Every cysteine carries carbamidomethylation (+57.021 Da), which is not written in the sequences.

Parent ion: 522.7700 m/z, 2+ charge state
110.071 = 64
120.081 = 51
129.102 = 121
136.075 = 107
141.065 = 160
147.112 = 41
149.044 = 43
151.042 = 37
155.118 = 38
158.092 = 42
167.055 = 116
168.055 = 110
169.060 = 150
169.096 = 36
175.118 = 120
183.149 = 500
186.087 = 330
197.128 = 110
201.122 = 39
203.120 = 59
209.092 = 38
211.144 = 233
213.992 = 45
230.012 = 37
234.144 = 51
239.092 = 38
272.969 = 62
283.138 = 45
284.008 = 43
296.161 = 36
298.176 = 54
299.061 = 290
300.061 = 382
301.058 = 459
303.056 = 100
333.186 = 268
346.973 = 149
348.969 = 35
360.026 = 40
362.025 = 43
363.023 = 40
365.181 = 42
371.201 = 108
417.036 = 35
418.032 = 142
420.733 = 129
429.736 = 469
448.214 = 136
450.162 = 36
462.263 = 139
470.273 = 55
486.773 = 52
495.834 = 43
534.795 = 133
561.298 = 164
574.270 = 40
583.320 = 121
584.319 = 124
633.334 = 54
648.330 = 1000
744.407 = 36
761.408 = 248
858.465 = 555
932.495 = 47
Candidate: ANPLSLDSAR with an M+1 precursor (very likely, 85%)
Modified residues: none
Elemental formula: C43H74N14O16
Intensity explained: 52%
Backbone bonds with an ion: 7 of 9
Protein: Insulin receptor substrate 4 (IRS4, O14654)
Location: 985-994
Observed mass: 1043.525 Da (M+1 peak)
Peak identities: 175.118 y1, 333.186 y3, 448.214 y4, 561.298 y5, 648.330 y6, 761.408 y7, 858.465 y8, 429.736 y8^2+, 186.087 b2, 283.138 b3, 420.733 y8-H2O^2+, 169.060 b2-NH3, 158.092 a2, 183.149 int PL-CO, 201.122 int LS, 211.144 int PL, 298.176 int PLS

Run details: The sample was sourced from Homo sapiens. For digestion, trypsin was used. Fragmentation method: HCD.